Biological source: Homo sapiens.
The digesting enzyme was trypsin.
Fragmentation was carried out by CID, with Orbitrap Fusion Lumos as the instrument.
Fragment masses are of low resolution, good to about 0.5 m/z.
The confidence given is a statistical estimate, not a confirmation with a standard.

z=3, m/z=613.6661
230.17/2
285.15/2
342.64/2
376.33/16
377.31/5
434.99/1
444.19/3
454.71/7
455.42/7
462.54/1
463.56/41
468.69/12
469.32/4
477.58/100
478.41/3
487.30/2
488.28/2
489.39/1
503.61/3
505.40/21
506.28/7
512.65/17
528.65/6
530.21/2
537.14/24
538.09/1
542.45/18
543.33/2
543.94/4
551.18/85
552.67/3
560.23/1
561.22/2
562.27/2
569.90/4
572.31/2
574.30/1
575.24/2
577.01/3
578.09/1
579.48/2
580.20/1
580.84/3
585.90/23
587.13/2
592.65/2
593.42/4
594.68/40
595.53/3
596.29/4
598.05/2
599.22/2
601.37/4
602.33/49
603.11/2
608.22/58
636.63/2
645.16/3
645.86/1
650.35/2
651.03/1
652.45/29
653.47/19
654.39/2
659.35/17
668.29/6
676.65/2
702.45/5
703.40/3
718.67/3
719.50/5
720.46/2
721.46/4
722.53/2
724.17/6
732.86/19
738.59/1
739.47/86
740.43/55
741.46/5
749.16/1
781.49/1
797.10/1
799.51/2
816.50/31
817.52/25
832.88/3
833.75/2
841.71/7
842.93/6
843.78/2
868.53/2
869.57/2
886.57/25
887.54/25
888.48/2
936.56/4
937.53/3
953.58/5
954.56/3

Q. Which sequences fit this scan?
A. {"[+229.1629]-NGSLTNHFSFEK[+229.1629]": "99%"}

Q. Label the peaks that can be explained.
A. 376.33 y1; 377.31 y1 13C; 468.69 b7-H2O^2+ or b7-NH3^2+; 477.58 b7^2+; 505.40 y2; 506.28 y2 13C; 512.65 y6^2+; 551.18 b8^2+; 594.68 b9^2+; 601.37 b4; 652.45 y3; 702.45 b5; 703.40 b5 13C; 721.46 y4-H2O; 722.53 y4-H2O 13C; 732.86 b11^2+; 739.47 y4; 816.50 b6; 886.57 y5; 953.58 b7; 954.56 b7 13C

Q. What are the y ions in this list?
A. y1, y2, y3, y4, y5 and y6.